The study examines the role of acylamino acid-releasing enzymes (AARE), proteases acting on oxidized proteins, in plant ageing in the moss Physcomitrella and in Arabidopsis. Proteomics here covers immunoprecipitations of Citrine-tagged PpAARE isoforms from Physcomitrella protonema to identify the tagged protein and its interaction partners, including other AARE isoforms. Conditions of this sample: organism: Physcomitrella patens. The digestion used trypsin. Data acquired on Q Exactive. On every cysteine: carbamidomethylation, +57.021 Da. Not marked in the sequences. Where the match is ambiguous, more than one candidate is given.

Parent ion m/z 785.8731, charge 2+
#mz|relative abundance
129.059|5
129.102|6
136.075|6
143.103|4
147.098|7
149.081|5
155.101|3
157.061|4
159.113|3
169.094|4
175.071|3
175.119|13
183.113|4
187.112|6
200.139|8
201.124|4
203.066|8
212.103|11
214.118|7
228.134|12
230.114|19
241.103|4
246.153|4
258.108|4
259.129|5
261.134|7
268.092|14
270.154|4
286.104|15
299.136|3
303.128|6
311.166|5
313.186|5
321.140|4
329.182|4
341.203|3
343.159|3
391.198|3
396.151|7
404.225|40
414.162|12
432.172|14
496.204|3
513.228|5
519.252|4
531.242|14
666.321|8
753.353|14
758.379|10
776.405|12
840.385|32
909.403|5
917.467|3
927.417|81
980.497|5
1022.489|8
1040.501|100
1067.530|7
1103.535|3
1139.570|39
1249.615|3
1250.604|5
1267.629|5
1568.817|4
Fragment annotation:
175.119	y1 +R
404.225	y4 +GTA
519.252	y5 +D
666.321	y6 +F
753.353	y7 +S
840.385	y8 +S
927.417	y9 +S
1040.501	y10 +L
1139.570	y11 +V
1267.629	y12 +Q
203.066	b2 +DS
432.172	b4 +TQ
531.242	b5 +V
909.403	y9-H2O
1022.489	y10-H2O
1249.615	y12-H2O
1250.604	y12-NH3
286.104	b3-H2O
414.162	b4-H2O
513.228	b5-H2O
175.071	a2
183.113	internal-LS-H2O
200.139	internal-QV-CO
201.124	internal-LS
212.103	internal-TQ-H2O
228.134	internal-QV
230.114	internal-TQ
329.182	internal-TQV
Assignment: DSTQVLSSSFDGTAR - firm, 99%
Molecular formula: C64H103N19O27; Monoisotopic mass: 1569.7271 Da; Matched intensity: 72%; Backbone bonds with an ion: 11 of 14; Measured neutral mass: 1569.732 Da; Order taken from the database: D1-S2, G12-A14